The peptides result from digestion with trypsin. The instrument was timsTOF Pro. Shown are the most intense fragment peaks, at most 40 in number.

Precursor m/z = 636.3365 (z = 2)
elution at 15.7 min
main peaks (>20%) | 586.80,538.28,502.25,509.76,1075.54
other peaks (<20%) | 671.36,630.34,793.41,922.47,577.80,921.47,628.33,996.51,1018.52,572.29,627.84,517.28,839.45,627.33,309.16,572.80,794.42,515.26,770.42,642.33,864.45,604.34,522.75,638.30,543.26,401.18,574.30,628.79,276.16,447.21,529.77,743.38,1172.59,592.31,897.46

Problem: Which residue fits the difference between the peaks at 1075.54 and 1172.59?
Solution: The gap amounts to 97.05; the matching residue is proline (P) at residue mass 97.05.

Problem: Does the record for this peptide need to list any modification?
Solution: No.

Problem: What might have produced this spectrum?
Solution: VPGPGAYKPEEK
Confidence in the match: high

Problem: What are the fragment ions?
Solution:
- 586.80: y11²⁺
- 538.28: y10²⁺
- 502.25: y4
- 509.76: y9²⁺
- 1075.54: y10
- 630.34: y5
- 793.41: y6
- 577.80: y11-H2O²⁺
- 921.47: y8
- 996.51: b10
- 1018.52: y9
- 627.84: precursor-H2O²⁺ 13C
- 517.28: PGAYK internal
- 627.33: precursor-H2O²⁺
- 309.16: PGPG internal
- 770.42: b8
- 642.33: b7
- 864.45: y7
- 543.26: PGPGAY internal
- 276.16: y2
- 529.77: y10-NH3²⁺
- 1172.59: y11

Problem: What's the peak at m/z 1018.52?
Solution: For m/z 1018.52, the assignment is y9: the last 9 residues (PGAYKPEEK), charge 1+.

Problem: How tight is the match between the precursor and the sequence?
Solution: The deviation from the calculated m/z of 636.3352 is +2.1 ppm.

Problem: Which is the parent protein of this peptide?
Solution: Outer dense fiber protein 3 (EDS130_LOCUS30266, A0A814DT35, Adineta ricciae), residues 96 to 107.